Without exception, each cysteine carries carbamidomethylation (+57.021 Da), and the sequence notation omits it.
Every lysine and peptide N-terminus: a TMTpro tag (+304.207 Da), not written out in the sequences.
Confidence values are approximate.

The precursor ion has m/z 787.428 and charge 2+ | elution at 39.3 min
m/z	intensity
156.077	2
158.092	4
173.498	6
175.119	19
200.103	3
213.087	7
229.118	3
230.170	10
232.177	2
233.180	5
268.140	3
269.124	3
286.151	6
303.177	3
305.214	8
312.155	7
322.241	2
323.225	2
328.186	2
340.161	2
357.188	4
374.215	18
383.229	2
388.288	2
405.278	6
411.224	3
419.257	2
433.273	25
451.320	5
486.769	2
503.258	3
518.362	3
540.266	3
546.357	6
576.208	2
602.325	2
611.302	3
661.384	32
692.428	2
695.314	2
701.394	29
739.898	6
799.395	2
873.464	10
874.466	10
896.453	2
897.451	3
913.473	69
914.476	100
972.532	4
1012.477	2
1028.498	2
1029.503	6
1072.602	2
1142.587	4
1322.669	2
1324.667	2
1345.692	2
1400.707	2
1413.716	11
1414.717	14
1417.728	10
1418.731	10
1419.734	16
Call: QIDPDVVEAQR - 0.99
Calculated monoisotopic mass: 1572.8432 Da; Backbone bonds with an ion: 9 of 10; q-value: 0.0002; Source protein: Deubiquitinating protein VCPIP1 (Vcpip1, Q8CF97); Organism: Rattus norvegicus; Order not fixed by the main ion series: P4-D5
Interpreted peaks: 913.473 -> y8+ | 661.384 -> b3+ | 701.394 -> y6+ | 433.273 -> b1+ | 175.119 -> y1+ | 374.215 -> y3+ | 874.466 -> b5+ isotope | 873.464 -> b5+ | 305.214 -> cleaved tag | 213.087 -> int DP | 312.155 -> int PDV | 405.278 -> a1+ | 286.151 -> y2-NH3+ | 546.357 -> b2+ | 357.188 -> y3-NH3+ | 972.532 -> b6+ | 158.092 -> y1-NH3+ | 540.266 -> int PDVVE | 200.103 -> int AQ | 518.362 -> a2+ | 411.224 -> int PDVV | 303.177 -> y2+ | 611.302 -> int PDVVEA | 503.258 -> y4+ | 229.118 -> int ID | 602.325 -> y5+ | 1028.498 -> y9+ | 799.395 -> y7-NH3+ | 328.186 -> int VVE | 896.453 -> y8-NH3+

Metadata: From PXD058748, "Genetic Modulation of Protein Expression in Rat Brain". The origin of the sample is Rattus norvegicus. Digestion enzyme: trypsin. Mass spectrometer Orbitrap Fusion, fragmentation HCD.